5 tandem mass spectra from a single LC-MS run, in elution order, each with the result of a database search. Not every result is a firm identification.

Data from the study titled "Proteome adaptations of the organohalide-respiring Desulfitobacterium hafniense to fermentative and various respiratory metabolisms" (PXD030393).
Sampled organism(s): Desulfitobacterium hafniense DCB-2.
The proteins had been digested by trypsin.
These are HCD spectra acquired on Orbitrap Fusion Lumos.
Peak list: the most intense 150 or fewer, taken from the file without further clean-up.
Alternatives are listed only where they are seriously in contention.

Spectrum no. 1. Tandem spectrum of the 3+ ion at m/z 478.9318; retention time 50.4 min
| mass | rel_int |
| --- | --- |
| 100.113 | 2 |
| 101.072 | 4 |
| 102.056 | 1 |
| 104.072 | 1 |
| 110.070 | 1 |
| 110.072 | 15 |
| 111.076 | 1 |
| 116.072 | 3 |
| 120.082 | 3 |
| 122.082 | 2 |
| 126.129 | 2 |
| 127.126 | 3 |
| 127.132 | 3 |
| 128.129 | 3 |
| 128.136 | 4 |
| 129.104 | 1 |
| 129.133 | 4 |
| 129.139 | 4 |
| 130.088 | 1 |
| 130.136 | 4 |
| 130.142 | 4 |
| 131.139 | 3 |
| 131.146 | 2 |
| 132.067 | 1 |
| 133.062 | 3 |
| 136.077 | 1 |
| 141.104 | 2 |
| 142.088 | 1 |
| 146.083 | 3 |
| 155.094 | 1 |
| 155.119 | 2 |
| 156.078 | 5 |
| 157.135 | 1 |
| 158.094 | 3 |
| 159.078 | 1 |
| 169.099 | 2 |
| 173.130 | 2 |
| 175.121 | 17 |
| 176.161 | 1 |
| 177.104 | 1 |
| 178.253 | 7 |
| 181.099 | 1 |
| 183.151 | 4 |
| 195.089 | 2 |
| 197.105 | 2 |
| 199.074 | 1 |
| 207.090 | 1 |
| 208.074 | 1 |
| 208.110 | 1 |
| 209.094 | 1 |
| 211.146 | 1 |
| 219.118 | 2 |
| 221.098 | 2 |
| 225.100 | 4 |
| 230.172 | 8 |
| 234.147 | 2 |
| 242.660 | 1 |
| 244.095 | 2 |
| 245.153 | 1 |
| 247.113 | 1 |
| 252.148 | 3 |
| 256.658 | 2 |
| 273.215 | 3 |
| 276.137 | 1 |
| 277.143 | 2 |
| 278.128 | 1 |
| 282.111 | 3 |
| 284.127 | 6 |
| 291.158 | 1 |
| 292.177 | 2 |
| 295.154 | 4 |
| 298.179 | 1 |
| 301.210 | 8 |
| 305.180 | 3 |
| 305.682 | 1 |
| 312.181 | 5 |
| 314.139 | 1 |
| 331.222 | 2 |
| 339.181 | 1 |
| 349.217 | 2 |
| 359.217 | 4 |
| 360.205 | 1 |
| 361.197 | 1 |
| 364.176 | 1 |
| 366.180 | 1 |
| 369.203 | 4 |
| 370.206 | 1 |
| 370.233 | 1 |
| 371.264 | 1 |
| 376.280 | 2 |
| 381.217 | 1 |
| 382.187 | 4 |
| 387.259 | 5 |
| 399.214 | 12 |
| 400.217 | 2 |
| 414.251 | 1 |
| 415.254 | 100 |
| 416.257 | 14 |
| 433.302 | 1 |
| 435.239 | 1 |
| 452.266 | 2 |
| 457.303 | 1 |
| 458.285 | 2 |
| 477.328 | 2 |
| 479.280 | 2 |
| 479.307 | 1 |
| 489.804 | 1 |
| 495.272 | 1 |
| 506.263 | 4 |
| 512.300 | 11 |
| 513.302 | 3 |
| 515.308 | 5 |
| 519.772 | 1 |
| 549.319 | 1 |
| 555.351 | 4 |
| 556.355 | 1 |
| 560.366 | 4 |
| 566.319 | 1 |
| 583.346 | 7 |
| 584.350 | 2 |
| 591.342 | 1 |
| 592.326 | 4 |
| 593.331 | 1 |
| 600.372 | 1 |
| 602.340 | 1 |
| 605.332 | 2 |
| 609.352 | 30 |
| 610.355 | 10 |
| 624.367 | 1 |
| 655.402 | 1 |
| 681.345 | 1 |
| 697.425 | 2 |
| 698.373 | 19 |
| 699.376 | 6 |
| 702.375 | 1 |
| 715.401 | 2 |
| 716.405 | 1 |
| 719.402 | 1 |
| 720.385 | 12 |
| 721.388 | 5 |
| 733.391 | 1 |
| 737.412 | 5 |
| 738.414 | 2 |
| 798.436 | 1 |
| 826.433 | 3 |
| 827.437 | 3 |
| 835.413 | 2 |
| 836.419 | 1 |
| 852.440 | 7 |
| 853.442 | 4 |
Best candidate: [TMT6plex]-ANPADQPLSHR - 75%
Peak identities: 415.25 [b2]; 609.35 [y5]; 698.37 [b5]; 175.12 [y1]; 110.07 [imm H]; 416.26 [b2 iso1]; 399.21 [y3]; 720.39 [y6-NH3]; 610.36 [y5 iso1]; 230.17 [tag ion]; 301.21 [b1]; 583.35 [b4]; 852.44 [y7]; 699.38 [b5 iso1]; 284.13 [internal PAD]; 721.39 [y6-NH3 iso1]; 387.26 [a2]; 312.18 [y2]; 737.41 [y6]; 129.14 [tag reporter]; 853.44 [y7 iso1]; 130.14 [tag reporter]; 592.33 [y5-NH3]; 101.07 [imm Q]; 129.13 [tag reporter]; 555.35 [a4]; 295.15 [y2-NH3]; 382.19 [y3-NH3]; 183.15 [internal PL-CO]; 225.10 [internal SH]; 130.14 [tag reporter]; 128.14 [tag reporter]; 305.18 [y5²⁺]; 826.43 [b6]; 131.14 [tag reporter]; 158.09 [y1-NH3]; 127.13 [tag reporter]; 127.13 [tag reporter]; 128.13 [tag reporter]; 273.22 [a1]; 827.44 [b6 iso1]; 126.13 [tag reporter]; 131.15 [tag reporter]; 738.41 [y6 iso1]; 400.22 [y3 iso1]; 169.10 [internal PA]; 244.10 [internal DQ]; 584.35 [b4 iso1]; 197.11 [internal SH-CO]; 835.41 [y7-NH3]; 141.10 [internal PA-CO]; 305.68 [y5²⁺ iso1]; 719.40 [y6-H2O]; 566.32 [b4-NH3]; 360.21 [y6-H2O²⁺]; 798.44 [a6]; 435.24 [internal PLSH]; 211.15 [internal PL]; 591.34 [y5-H2O]; 111.08 [imm H iso1]; 207.09 [internal SH-H2O]; 556.36 [a4 iso1]; 836.42 [y7-NH3 iso1]; 681.35 [b5-NH3]; 593.33 [y5-NH3 iso1]; 298.18 [internal PLS]

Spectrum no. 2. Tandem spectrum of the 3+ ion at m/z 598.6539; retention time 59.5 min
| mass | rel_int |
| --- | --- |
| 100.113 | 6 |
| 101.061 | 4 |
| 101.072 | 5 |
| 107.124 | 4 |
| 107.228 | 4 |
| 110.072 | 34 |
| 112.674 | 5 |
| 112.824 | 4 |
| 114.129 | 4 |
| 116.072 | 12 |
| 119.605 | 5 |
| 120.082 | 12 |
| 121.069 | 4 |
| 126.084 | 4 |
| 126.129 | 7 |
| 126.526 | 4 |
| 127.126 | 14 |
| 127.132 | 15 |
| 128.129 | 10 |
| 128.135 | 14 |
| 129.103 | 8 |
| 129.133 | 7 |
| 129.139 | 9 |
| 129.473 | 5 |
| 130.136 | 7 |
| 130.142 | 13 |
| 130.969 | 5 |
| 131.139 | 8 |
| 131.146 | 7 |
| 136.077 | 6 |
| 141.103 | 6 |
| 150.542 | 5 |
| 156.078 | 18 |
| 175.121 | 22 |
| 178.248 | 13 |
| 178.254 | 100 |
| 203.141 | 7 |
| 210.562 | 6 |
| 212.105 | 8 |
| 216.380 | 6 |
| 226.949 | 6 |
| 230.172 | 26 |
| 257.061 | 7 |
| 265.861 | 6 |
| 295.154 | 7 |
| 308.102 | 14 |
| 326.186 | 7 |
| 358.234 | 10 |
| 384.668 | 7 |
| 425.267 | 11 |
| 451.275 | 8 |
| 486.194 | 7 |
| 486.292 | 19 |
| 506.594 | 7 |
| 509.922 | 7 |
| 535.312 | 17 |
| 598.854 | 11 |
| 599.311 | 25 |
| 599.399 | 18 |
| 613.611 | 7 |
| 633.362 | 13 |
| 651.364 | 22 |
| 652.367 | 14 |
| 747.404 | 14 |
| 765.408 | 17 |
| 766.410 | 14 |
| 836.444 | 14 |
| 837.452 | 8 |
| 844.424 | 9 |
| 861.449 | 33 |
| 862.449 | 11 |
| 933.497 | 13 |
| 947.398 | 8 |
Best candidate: [TMT6plex]-QQFNNPANPEIHR - 99%
Precursor error: +12.6 ppm
Peak identities: 110.07 [imm H]; 861.45 [b5]; 230.17 [tag ion]; 175.12 [y1]; 651.36 [y5]; 486.29 [b2]; 765.41 [y6]; 127.13 [tag reporter]; 766.41 [y6 iso1]; 128.14 [tag reporter]; 652.37 [y5 iso1]; 127.13 [tag reporter]; 836.44 [y7]; 747.40 [b4]; 633.36 [b3]; 933.50 [y8]; 130.14 [tag reporter]; 120.08 [imm F]; 425.27 [y3]; 862.45 [b5 iso1]; 128.13 [tag reporter]; 358.23 [b1]; 844.42 [b5-NH3]; 129.14 [tag reporter]; 131.14 [tag reporter]; 837.45 [y7 iso1]; 212.11 [internal NP]; 130.14 [tag reporter]; 295.15 [y2-NH3]; 326.19 [y5²⁺]; 131.15 [tag reporter]; 129.13 [tag reporter]; 126.13 [tag reporter]; 101.07 [imm Q]

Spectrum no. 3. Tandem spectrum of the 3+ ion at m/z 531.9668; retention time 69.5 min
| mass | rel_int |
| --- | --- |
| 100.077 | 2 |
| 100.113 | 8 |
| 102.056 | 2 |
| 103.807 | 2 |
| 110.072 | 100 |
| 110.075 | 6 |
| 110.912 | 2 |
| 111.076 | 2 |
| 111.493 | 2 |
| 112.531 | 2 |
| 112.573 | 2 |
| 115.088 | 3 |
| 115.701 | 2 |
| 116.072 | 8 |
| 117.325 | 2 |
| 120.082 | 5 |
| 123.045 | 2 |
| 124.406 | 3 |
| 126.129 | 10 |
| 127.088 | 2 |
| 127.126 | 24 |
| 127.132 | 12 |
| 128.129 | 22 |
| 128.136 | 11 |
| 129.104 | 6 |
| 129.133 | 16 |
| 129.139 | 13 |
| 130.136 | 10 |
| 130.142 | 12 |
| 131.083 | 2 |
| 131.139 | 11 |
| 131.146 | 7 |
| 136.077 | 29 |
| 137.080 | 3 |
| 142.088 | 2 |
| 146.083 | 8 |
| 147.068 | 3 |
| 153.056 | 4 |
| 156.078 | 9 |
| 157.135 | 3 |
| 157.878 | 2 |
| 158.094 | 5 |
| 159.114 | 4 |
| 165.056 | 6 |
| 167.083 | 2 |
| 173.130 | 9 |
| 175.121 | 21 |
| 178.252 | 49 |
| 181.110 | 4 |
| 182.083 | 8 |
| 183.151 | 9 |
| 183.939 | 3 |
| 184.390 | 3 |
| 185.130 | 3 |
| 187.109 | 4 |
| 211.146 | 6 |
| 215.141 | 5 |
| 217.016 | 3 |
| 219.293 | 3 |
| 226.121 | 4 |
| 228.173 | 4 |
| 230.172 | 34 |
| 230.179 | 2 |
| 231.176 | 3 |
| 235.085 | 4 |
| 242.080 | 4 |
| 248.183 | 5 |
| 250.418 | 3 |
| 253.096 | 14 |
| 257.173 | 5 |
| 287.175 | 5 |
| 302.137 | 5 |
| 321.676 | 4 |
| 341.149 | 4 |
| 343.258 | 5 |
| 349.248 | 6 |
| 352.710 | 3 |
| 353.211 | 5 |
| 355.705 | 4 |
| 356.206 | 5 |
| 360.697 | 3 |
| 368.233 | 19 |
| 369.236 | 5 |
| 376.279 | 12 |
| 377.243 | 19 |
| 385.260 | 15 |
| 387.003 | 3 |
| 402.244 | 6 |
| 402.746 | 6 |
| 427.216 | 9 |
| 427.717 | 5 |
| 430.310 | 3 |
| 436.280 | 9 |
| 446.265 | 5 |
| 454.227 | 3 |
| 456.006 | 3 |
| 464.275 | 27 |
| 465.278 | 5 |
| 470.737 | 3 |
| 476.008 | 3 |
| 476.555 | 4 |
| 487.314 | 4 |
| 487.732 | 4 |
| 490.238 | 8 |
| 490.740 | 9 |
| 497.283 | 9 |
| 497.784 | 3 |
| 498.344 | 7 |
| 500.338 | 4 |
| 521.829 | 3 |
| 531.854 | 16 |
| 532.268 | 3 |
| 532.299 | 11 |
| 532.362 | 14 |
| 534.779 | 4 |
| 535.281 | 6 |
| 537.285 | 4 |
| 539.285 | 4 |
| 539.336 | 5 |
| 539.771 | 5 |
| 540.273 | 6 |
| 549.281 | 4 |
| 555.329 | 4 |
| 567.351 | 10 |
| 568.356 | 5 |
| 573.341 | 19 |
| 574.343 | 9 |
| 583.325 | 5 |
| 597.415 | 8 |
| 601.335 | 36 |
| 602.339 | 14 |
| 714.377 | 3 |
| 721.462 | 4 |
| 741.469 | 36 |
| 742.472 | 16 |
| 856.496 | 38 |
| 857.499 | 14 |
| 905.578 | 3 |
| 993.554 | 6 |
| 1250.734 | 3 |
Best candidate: [TMT6plex]-FSHHDGSVLPLR - 99%
Precursor error: +10.0 ppm
Peak identities: 110.07 [imm H]; 856.50 [y8]; 741.47 [y7]; 601.34 [b3]; 230.17 [tag ion]; 464.28 [b2]; 127.13 [tag reporter]; 128.13 [tag reporter]; 175.12 [y1]; 573.34 [a3]; 368.23 [y3-NH3]; 377.24 [b1]; 742.47 [y7 iso1]; 129.13 [tag reporter]; 385.26 [y3]; 602.34 [b3 iso1]; 857.50 [y8 iso1]; 253.10 [internal HD]; 129.14 [tag reporter]; 127.13 [tag reporter]; 130.14 [tag reporter]; 128.14 [tag reporter]; 131.14 [tag reporter]; 130.14 [tag reporter]; 126.13 [tag reporter]; 427.22 [b5²⁺]; 574.34 [a3 iso1]; 436.28 [a2]; 490.74 [b7-H2O²⁺ iso1]; 183.15 [internal LP-CO]; 497.28 [y9²⁺]; 490.24 [b7-H2O²⁺]; 597.42 [y5]; 498.34 [y4]; 131.15 [tag reporter]; 993.55 [y9]; 211.15 [internal LP]; 349.25 [a1]; 540.27 [b8-H2O²⁺ iso1]; 465.28 [b2 iso1]; 539.77 [b8-H2O²⁺]; 158.09 [y1-NH3]; 369.24 [y3-NH3 iso1]; 446.27 [b2-H2O]; 427.72 [b5²⁺ iso1]; 583.33 [b3-H2O]; 120.08 [imm F]; 159.11 [internal SV-CO]; 187.11 [internal SV]; 497.78 [y9²⁺ iso1]; 231.18 [tag ion iso1]; 360.70 [b4-H2O²⁺]; 111.08 [imm H iso1]

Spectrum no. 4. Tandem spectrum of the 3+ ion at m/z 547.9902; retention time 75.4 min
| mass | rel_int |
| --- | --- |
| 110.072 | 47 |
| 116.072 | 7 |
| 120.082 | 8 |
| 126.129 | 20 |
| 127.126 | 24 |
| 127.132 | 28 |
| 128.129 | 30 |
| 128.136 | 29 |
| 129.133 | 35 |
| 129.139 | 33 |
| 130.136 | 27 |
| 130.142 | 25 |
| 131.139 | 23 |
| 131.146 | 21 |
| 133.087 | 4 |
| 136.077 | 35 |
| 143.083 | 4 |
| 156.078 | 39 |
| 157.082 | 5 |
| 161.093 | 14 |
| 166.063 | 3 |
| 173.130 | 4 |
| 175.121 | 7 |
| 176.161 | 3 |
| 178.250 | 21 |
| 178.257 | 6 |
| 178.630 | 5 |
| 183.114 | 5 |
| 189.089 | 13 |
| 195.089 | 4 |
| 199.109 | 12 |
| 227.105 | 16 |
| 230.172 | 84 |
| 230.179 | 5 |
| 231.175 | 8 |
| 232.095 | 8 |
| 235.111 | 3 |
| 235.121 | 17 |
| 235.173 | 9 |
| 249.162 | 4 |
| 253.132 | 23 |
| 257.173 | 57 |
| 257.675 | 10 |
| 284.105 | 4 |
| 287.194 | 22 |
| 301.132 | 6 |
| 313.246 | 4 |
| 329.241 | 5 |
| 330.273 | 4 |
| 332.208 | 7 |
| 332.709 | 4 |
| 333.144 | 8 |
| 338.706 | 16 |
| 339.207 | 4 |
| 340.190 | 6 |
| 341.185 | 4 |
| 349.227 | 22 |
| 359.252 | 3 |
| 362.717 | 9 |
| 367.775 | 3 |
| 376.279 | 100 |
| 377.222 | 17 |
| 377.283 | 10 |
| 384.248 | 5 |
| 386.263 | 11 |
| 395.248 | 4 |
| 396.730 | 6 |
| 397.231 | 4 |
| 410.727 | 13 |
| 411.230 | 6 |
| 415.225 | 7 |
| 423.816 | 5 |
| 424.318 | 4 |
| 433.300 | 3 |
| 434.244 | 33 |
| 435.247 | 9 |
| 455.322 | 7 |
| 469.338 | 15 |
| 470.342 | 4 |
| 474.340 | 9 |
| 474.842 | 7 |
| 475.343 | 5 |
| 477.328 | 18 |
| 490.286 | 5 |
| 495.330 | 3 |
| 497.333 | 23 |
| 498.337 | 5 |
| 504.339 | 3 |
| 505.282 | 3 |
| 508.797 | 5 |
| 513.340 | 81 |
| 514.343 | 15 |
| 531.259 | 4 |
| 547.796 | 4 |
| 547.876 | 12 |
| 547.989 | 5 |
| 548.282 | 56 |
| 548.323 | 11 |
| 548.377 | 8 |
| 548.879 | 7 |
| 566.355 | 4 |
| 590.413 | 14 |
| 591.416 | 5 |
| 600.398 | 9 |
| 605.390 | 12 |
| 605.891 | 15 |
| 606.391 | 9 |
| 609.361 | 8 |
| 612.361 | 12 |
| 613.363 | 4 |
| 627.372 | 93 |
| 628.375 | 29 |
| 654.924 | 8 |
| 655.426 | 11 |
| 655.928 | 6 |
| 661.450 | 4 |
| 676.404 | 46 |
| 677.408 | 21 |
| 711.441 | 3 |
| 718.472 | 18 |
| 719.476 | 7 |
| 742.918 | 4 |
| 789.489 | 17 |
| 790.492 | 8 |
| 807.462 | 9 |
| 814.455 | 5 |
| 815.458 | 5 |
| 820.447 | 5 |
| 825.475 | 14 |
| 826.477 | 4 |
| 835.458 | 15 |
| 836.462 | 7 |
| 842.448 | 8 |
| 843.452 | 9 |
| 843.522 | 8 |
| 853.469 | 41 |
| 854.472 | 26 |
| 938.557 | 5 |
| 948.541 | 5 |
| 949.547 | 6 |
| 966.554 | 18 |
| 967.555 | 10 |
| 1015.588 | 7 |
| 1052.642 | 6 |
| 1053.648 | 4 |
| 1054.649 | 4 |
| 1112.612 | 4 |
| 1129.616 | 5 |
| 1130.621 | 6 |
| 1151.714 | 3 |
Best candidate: not identified

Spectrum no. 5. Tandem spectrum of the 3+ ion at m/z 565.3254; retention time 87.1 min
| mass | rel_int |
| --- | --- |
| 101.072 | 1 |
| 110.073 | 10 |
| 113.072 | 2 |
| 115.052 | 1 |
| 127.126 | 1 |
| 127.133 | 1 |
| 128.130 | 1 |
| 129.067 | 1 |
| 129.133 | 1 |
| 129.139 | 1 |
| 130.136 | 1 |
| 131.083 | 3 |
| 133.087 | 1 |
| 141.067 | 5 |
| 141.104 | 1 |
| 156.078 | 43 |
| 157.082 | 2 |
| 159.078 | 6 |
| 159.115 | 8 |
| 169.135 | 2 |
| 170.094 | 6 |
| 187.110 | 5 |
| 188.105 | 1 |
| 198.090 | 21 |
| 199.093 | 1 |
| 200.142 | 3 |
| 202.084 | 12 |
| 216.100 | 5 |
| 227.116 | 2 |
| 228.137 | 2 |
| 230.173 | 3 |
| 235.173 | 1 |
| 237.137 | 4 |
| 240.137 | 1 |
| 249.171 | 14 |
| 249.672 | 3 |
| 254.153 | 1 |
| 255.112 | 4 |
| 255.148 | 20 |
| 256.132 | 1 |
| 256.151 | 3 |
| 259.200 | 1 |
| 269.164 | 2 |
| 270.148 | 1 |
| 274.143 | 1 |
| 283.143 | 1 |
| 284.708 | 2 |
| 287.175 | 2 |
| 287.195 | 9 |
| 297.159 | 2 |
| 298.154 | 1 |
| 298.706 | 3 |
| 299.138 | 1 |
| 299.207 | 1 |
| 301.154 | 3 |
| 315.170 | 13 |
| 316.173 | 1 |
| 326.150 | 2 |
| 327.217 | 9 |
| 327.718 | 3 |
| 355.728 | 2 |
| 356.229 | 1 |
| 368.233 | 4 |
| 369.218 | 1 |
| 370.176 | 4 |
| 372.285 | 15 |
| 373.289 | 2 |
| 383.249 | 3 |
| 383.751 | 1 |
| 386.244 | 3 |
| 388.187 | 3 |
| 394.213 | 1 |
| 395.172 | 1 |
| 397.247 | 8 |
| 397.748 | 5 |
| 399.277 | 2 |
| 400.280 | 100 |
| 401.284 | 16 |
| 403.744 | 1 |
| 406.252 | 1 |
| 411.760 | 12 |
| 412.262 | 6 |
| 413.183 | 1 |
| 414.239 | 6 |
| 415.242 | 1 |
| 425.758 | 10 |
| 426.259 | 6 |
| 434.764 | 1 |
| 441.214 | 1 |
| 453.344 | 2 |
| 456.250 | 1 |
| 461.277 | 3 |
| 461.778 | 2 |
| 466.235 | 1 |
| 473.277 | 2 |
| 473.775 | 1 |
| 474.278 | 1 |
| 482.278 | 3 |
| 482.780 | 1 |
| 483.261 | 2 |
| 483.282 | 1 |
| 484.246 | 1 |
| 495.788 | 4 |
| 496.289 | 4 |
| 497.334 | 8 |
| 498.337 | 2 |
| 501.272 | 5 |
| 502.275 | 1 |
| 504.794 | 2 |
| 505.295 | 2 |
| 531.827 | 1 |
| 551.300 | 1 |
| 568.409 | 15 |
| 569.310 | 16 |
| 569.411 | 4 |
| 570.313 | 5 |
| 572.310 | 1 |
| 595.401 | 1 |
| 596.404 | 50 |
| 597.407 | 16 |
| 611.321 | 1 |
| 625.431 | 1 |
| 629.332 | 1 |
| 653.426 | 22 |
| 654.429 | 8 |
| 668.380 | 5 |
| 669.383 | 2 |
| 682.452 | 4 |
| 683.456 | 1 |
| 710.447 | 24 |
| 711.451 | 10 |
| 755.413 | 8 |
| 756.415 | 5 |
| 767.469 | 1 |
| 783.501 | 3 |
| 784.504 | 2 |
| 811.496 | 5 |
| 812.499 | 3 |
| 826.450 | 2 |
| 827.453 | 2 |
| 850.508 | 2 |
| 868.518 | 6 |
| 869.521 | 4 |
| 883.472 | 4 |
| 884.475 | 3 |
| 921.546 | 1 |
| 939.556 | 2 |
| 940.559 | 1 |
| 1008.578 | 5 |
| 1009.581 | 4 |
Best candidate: [TMT6plex]-GLPVGGTGASVSNIVH - 99%
Precursor error: +10.7 ppm
Peak identities: 400.28 [b2]; 596.40 [b4]; 156.08 [y1]; 710.45 [b6]; 653.43 [b5]; 198.09 [internal GGT-H2O]; 255.15 [y2]; 569.31 [y5]; 597.41 [b4 iso1]; 401.28 [b2 iso1]; 568.41 [a4]; 372.29 [a2]; 315.17 [internal SNI]; 202.08 [internal SN]; 711.45 [b6 iso1]; 110.07 [imm H]; 287.20 [b1]; 755.41 [y7]; 497.33 [b3]; 159.12 [internal SV-CO]; 654.43 [b5 iso1]; 159.08 [internal GT]; 868.52 [b8]; 414.24 [internal VSNI]; 570.31 [y5 iso1]; 141.07 [internal GT-H2O]; 811.50 [b7]; 187.11 [internal SV]; 1008.58 [b10-H2O]; 756.42 [y7 iso1]; 216.10 [internal GGT]; 668.38 [y6]; 569.41 [a4 iso1]; 1009.58 [b10-H2O iso1]; 869.52 [b8 iso1]; 368.23 [y3]; 682.45 [a6]; 883.47 [y9]; 237.14 [y2-H2O]; 482.28 [y4]; 388.19 [internal SVSN]; 783.50 [a7]; 301.15 [internal VSN]; 131.08 [internal GT-CO]; 884.48 [y9 iso1]; 256.15 [y2 iso1]; 230.17 [tag ion]; 812.50 [b7 iso1]; 200.14 [internal NI-CO]; 157.08 [y1 iso1]; 826.45 [y8]; 297.16 [internal SNI-H2O]; 669.38 [y6 iso1]; 228.14 [internal NI]; 784.50 [a7 iso1]; 373.29 [a2 iso1]; 498.34 [b3 iso1]; 850.51 [b8-H2O]; 827.45 [y8 iso1]; 939.56 [b9]; 483.28 [y4 iso1]; 316.17 [internal SNI iso1]; 199.09 [internal GGT-H2O iso1]; 415.24 [internal VSNI iso1]; 115.05 [internal GG]; 128.13 [tag reporter]; 127.13 [tag reporter]; 625.43 [a5]; 940.56 [b9 iso1]; 129.14 [tag reporter]; 921.55 [b9-H2O]; 256.13 [internal SVS-H2O]; 283.14 [internal VSN-H2O]; 274.14 [internal SVS]; 683.46 [a6 iso1]; 129.13 [tag reporter]; 127.13 [tag reporter]; 484.25 [y10-NH3²⁺]; 254.15 [internal PVG]; 101.07 [internal GA-CO]; 551.30 [y5-H2O]; 130.14 [tag reporter]; 129.07 [internal GA]; 259.20 [a1]